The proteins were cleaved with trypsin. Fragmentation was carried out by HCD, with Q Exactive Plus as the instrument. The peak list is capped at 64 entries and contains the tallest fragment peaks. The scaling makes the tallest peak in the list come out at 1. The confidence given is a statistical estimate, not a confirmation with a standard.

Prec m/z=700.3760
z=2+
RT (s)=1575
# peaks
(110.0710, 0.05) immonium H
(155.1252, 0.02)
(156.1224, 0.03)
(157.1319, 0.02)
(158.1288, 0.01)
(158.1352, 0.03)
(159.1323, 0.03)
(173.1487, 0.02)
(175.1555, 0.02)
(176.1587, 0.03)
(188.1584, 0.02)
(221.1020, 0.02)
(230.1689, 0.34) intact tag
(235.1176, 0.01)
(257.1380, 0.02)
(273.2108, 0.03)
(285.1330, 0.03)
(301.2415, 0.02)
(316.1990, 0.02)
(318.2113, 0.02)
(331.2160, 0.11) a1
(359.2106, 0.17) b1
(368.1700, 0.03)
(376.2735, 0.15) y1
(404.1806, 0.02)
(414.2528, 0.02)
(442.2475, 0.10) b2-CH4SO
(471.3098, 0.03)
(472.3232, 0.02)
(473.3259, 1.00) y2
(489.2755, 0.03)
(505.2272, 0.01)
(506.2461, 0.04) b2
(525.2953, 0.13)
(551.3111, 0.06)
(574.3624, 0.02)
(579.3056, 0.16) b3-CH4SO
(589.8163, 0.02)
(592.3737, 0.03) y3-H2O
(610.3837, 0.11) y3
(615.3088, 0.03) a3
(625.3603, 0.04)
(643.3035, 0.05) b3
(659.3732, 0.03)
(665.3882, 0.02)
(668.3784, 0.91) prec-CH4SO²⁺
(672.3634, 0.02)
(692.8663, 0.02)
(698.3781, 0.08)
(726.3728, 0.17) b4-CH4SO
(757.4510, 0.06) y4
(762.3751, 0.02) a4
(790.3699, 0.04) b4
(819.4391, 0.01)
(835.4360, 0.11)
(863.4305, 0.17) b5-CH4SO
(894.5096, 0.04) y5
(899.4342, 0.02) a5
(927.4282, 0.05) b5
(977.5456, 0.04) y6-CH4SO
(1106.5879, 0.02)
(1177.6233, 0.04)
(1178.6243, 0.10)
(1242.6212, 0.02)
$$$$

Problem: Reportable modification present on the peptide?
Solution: Yes (a TMT 6/10/11-plex tag on the N-terminus, oxidation on M2 and a TMT 6/10/11-plex tag on K7).

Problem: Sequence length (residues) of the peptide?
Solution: A total of 7 residues.

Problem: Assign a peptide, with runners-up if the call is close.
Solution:
  [TMT6plex]-EM[Oxidation]HFHPK[TMT6plex] | 0.99

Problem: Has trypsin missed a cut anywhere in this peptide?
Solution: None present.

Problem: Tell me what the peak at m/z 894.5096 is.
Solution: The peak at m/z 894.5096 is the ion y5, which here means the last 5 residues (HFHPK), charge 1+.

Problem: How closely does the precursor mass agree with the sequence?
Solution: Error in ppm: -7.8 (calculated m/z 700.3815).